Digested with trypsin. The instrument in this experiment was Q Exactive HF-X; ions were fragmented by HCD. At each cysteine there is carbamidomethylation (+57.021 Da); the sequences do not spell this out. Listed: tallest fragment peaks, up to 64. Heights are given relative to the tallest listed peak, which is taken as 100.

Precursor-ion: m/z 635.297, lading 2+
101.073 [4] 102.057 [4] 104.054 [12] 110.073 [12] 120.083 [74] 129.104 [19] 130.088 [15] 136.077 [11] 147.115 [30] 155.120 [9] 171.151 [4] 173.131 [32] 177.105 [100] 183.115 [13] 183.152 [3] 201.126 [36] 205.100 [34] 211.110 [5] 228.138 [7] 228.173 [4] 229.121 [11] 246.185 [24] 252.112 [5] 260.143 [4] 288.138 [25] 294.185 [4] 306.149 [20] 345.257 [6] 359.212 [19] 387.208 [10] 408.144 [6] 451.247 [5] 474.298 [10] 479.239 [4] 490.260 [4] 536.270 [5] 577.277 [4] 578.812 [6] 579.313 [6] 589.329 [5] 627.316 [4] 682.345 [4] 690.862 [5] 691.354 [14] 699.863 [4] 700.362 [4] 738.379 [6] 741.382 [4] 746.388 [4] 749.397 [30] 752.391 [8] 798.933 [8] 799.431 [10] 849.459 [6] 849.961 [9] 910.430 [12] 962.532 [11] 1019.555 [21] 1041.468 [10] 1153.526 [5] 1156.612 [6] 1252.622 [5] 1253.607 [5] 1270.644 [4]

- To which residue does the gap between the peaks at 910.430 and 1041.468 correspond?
  The gap is 131.038, which matches methionine (M), residue mass 131.040.

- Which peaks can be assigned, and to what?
  147.115: y1 +K
490.260: y4 +DLD
738.379: y6 +TF
910.430: y8 +GD
1041.468: y9 +M
229.121: b2 +EV
129.104: y1-H2O
130.088: y1-NH3
211.110: b2-H2O
102.057: a1
201.126: a2
104.054: immonium M
120.083: immonium F

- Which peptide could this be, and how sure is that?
  EVMGDTFDLDK
Assignment confidence: 0.99
Competing matches: nothing close
Likely also present: GFTVVQNHGPIYDEVVK/3 at m/z 634.67, with b2 205.100, y2 246.185, b3 306.149, y3 345.257, y4 474.298, y5 589.329, y6 752.391, y8 962.532, y9 1019.555, y10 1156.612